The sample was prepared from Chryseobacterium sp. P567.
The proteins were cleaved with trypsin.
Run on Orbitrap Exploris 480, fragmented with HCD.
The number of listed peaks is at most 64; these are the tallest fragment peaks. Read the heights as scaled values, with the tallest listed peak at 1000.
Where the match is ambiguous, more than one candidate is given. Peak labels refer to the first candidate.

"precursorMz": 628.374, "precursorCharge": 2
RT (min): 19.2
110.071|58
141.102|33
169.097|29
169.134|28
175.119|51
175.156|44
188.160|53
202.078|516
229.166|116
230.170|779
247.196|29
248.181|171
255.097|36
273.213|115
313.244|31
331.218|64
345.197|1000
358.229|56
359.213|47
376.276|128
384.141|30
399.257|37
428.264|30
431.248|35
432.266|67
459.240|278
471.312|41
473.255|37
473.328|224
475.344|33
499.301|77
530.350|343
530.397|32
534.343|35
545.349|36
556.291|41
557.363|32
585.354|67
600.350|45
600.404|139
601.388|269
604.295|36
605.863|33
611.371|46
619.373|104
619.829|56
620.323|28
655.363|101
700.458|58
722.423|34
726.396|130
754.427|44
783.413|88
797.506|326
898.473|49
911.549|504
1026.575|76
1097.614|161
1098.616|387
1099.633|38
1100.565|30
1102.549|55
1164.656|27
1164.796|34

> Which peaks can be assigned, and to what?
230.170 cleaved tag, 345.197 b(1), 376.276 y(1), 399.257 y(6)^2+, 431.248 a(2), 459.240 b(2), 473.328 y(2), 530.350 y(3), 556.291 b(3), 601.388 y(4), 619.373 parent-18^2+, 655.363 b(4), 700.458 y(5), 726.396 b(5), 783.413 b(6), 797.506 y(6), 911.549 y(7)

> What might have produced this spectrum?
(+229.16)-N(+0.98)NPVAGPK(+229.16)
Confidence: very high, 99%
Alternatives: n/a

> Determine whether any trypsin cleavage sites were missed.
Zero missed sites.

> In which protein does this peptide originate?
Peptidase (EU348_12010, A0A411DNG6, Chryseobacterium indologenes), residues 59 to 66 (not unique: other genes encoding it, 1).

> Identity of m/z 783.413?
You are looking at b(6) at m/z 783.413, which corresponds to the first 6 residues (NNPVAG), charge 1+.

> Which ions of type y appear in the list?
y1, y2, y3, y4, y5, y6 and y7.